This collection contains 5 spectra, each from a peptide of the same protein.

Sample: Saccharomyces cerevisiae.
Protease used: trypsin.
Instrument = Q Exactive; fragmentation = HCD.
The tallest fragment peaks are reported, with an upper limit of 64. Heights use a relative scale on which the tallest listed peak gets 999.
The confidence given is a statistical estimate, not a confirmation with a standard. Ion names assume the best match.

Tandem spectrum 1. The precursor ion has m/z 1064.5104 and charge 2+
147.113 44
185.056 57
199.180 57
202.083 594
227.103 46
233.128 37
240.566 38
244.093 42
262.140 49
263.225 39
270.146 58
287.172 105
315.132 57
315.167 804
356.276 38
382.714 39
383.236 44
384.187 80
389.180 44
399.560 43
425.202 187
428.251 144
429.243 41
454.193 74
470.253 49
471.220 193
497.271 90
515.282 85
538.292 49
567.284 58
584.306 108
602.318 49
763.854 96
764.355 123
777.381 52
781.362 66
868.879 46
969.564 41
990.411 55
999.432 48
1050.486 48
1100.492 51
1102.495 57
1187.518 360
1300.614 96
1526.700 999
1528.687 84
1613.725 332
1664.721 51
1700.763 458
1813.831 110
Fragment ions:
  147.113 y1
  262.140 y2
  425.202 y3
  538.292 y4
  781.362 y6
  999.432 y7
  1100.492 y8
  1187.518 y9
  1300.614 y10
  1526.700 y12
  763.854 y12++
  1613.725 y13
  1700.763 y14
  1813.831 y15
  202.083 b2
  315.167 b3
  428.251 b4
  515.282 b5
  602.318 b6
  764.355 y6-NH3
  185.056 b2-NH3
  497.271 b5-H2O
  584.306 b6-H2O
  287.172 a3
  227.103 internal PE
  244.093 internal NE
Leading candidate: SNILSSPEISTW(+31.99)NEIYDK, 90%

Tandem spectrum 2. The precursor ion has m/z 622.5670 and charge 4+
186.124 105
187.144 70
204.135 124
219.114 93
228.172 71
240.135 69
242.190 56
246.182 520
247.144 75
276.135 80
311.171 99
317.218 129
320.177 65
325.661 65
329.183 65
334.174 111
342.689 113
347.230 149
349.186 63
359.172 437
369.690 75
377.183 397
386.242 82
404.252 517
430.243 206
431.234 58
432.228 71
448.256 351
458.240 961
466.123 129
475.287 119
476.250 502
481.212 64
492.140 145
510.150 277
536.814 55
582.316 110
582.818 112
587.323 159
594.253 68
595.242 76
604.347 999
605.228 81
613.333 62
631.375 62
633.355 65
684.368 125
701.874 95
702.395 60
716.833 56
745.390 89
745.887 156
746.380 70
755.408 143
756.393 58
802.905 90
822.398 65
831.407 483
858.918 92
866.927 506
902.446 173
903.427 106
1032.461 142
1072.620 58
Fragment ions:
  204.135 y2
  317.218 y3
  631.375 y6
  1072.620 y10
  536.814 y10++
  701.874 y13++
  745.390 y14++
  802.905 y15++
  831.407 y16++
  866.927 y17++
  902.446 y18++
  242.190 b2
  613.333 b5
  684.368 b6
  342.689 b6++
  755.408 b7
  186.124 y2-H2O
  822.398 y16-H2O++
  334.174 b6-NH3++
  369.690 b7-NH3++
  745.887 y14++ isotope
Leading candidate: LKDQQAAAGN(+0.98)SSQDNKQANTVLGK, 85%; LKDQQAAAGNSSQ(+0.98)DNKQANTVLGK, 10%

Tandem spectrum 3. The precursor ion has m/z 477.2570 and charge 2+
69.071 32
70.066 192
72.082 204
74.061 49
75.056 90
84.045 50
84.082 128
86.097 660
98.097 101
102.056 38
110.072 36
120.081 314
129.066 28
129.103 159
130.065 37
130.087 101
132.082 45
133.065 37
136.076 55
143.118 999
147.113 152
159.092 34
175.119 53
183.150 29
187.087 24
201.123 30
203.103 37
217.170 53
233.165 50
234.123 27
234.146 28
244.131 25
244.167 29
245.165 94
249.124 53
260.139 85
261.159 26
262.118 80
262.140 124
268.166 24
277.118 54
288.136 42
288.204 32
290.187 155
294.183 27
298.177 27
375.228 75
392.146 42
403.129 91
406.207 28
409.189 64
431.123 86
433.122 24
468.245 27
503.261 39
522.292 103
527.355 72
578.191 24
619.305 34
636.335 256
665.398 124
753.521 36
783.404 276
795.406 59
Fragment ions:
  147.113 y1
  262.140 y2
  375.228 y3
  522.292 y4
  636.335 y5
  783.404 y6
  129.103 y1-H2O
  130.087 y1-NH3
  244.131 y2-H2O
  619.305 y5-NH3
  143.118 a1
  290.187 a2
  233.165 internal FL-CO
  234.123 internal FN-CO
  261.159 internal FL
  262.118 internal FN
  409.189 internal FNF
  84.082 immonium K-NH3
  86.097 immonium L/I
  120.081 immonium F
Leading candidate: (+57.02)-IFNFLDK, 90%

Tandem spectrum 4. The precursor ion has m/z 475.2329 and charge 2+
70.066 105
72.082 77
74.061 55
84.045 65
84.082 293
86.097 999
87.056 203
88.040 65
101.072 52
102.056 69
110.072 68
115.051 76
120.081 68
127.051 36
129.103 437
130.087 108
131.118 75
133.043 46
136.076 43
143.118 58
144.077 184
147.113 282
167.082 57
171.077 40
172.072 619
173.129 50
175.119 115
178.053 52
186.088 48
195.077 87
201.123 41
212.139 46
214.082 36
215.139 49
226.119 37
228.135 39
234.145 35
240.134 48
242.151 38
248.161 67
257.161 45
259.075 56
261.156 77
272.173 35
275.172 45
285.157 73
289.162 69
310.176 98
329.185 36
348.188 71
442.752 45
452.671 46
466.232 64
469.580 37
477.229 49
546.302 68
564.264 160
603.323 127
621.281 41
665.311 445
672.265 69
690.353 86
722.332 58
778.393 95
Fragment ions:
  147.113 y1
  261.156 y2
  348.188 y3
  477.229 y4
  564.264 y5
  665.311 y6
  778.393 y7
  115.051 b1
  172.072 b2
  285.157 b3
  129.103 y1-H2O
  130.087 y1-NH3
  87.056 a1
  144.077 a2
  257.161 a3
  466.232 prec-H2O++
  215.139 internal IT
  74.061 immonium T
  84.045 immonium E-H2O
  84.082 immonium K-NH3
  86.097 immonium L/I
  102.056 immonium E
Leading candidate: (+57.02)-GGITSESNK, 85%; another sequence or form, 15%

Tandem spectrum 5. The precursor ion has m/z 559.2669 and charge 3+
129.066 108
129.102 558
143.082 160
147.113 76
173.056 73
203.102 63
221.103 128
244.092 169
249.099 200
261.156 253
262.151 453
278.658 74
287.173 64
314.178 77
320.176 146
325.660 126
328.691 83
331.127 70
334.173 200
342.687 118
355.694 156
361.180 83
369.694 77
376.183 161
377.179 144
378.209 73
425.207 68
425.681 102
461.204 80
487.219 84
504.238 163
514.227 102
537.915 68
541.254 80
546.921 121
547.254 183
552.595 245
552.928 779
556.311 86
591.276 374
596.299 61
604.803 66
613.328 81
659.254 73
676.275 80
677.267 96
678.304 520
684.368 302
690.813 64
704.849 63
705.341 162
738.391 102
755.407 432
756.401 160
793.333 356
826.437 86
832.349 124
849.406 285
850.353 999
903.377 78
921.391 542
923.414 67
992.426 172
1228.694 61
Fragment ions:
  147.113 y1
  261.156 y2
  376.183 y3
  504.238 y4
  591.276 y5
  678.304 y6
  793.333 y7
  850.353 y8
  425.681 y8++
  921.391 y9
  461.204 y9++
  992.426 y10
  613.328 b5
  684.368 b6
  342.687 b6++
  755.407 b7
  378.209 b7++
  826.437 b8
  129.102 y1-H2O
  487.219 y4-NH3
  832.349 y8-H2O
  903.377 y9-H2O
  596.299 b5-NH3
  334.173 b6-NH3++
  369.694 b7-NH3++
  129.066 internal AG
  143.082 internal AA
  173.056 internal GN(+0.98)
  244.092 internal DQ
  331.127 internal SQD
Leading candidate: LKDQQAAAGN(+0.98)SSQDNK, 99%

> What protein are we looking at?
Deadenylation-dependent mRNA-decapping factor PAT1 (PAT1, P25644).

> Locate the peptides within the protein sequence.
GGITSESNK (316-324), LKDQQAAAGNSSQDNK (371-386), LKDQQAAAGNSSQDNKQANTVLGK (371-394), IFNFLDK (539-545), SNILSSPEISTWNEIYDK (651-668).

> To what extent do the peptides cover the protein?
Coverage = 58/796 residues = 7%.